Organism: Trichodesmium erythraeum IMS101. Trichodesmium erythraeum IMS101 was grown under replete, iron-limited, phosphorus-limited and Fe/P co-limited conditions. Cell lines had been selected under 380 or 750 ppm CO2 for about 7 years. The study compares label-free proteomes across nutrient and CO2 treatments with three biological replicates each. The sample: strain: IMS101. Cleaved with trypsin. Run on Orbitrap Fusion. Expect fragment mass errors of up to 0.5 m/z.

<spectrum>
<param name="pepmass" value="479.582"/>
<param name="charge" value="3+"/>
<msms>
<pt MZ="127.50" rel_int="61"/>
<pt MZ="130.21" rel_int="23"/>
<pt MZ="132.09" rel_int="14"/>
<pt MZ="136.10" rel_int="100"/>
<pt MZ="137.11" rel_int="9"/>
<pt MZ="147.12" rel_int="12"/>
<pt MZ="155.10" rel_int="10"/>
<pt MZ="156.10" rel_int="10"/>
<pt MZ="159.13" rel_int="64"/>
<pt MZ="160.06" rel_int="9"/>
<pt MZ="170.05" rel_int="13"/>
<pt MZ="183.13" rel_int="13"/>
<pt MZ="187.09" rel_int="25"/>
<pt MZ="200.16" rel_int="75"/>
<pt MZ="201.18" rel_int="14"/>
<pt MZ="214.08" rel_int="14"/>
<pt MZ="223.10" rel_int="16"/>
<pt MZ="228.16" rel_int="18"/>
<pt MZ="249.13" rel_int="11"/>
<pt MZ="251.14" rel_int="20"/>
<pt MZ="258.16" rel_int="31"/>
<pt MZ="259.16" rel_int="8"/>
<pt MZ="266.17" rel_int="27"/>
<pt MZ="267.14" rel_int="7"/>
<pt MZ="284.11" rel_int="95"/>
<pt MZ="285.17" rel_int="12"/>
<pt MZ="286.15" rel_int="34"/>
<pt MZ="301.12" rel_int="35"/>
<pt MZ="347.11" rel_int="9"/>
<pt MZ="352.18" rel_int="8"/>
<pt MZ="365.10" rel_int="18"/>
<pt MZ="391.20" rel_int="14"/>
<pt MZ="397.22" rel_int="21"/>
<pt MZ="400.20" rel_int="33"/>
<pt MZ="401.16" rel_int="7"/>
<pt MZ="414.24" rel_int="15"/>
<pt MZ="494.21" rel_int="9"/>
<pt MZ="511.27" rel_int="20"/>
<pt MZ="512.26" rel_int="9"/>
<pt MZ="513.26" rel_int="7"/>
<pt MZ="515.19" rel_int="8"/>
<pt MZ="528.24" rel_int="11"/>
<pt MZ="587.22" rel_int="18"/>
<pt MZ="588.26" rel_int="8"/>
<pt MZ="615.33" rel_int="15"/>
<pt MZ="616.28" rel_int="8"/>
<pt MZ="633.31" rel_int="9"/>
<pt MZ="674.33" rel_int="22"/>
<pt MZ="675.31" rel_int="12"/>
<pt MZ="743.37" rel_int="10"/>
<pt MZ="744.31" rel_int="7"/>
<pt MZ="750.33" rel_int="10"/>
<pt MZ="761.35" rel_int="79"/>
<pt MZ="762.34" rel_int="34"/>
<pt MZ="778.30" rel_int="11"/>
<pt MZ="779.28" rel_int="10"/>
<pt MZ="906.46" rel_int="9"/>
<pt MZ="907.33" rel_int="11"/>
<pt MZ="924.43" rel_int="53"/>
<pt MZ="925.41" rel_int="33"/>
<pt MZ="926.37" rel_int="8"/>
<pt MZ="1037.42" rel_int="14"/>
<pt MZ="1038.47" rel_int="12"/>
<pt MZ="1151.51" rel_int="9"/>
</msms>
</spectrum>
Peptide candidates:
  VWNLYSYNLHK - 99%
PTMs: none
Calculated monoisotopic mass: 1435.7248 Da
Share of listed intensity explained: 54%
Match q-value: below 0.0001
From protein: Alpha-glucosidase (Tery_4624, Q10VX8)
Location: 560-570
Taxon: Trichodesmium erythraeum
Measured neutral mass: 1435.724 Da
Order not shown by the fragments: V1-W2
Matched peaks: {"136.10": "imm. Y", "147.12": "y1", "159.13": "imm. W", "258.16": "a2", "266.17": "y2-H2O", "284.11": "y2", "286.15": "b2", "397.22": "y3", "400.20": "b3", "401.16": "b3 13C", "494.21": "y4-NH3", "511.27": "y4", "513.26": "b4", "674.33": "y5", "675.31": "y5 13C", "743.37": "y6-H2O", "761.35": "y6", "762.34": "y6 13C", "906.46": "y7-H2O", "924.43": "y7", "925.41": "y7 13C", "926.37": "b7", "1037.42": "y8", "1151.51": "y9"}